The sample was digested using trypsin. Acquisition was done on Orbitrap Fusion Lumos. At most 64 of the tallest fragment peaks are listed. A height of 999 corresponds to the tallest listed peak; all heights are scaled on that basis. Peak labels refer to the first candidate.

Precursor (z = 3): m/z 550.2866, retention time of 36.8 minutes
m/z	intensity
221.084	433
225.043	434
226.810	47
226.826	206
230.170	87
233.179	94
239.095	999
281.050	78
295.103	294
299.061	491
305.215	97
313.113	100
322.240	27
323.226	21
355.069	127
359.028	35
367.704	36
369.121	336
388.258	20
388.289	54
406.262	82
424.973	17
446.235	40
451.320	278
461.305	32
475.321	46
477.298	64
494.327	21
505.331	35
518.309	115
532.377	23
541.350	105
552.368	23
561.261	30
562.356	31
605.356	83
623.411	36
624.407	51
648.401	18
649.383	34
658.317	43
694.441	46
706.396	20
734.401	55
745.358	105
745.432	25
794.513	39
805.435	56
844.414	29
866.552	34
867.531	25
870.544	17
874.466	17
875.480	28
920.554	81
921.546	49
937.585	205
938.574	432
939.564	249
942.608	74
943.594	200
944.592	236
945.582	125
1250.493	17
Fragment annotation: 305.215 intact tag; 406.262 b(1); 446.235 y(4); 477.298 b(2); 561.261 y(5); 605.356 b(3); 658.317 y(6); 734.401 b(4); 805.435 b(5); 844.414 y(8)
Shortlist:
1. (tmtpro)-TAQEAVSPDEAAR: 0.90
Mods: a TMTpro tag on the N-terminus
Chemical formula: C62[13C]7H114N18[15N]2O26
Mass error: -0.5 ppm
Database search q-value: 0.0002
Measured neutral mass: 1647.838 Da
Order not shown by the fragments: V6-S7, E10-R13